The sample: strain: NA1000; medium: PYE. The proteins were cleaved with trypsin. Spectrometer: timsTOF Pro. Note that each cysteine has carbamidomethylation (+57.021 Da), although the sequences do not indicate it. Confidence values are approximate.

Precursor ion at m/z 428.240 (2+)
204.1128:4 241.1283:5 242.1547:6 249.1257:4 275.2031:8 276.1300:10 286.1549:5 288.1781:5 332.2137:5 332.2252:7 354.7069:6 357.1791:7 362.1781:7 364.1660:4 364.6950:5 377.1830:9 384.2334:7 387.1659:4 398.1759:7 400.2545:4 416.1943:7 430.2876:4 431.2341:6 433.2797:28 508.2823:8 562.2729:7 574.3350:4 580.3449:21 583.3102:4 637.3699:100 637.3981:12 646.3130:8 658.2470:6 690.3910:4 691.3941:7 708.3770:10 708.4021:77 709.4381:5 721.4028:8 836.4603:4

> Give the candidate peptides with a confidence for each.
1. FAGFTGKK - 0.99

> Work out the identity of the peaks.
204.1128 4 unknown
241.1283 5 unknown
242.1547 6 unknown
249.1257 4 unknown
275.2031 8 y2
276.1300 10 b3
286.1549 5 unknown
288.1781 5 unknown
332.2137 5 unknown
332.2252 7 y3
354.7069 6 y7²⁺
357.1791 7 unknown
362.1781 7 unknown
364.1660 4 unknown
364.6950 5 unknown
377.1830 9 int. AGFT
384.2334 7 unknown
387.1659 4 unknown
398.1759 7 unknown
400.2545 4 unknown
416.1943 7 unknown
430.2876 4 unknown
431.2341 6 unknown
433.2797 28 y4
508.2823 8 unknown
562.2729 7 unknown
574.3350 4 unknown
580.3449 21 y5
583.3102 4 unknown
637.3699 100 y6
637.3981 12 unknown
646.3130 8 unknown
658.2470 6 unknown
690.3910 4 y7-H2O
691.3941 7 unknown
708.3770 10 unknown
708.4021 77 y7
709.4381 5 unknown
721.4028 8 unknown
836.4603 4 unknown

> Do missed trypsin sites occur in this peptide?
1; cleavage was missed after K7.

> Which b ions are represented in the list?
b3.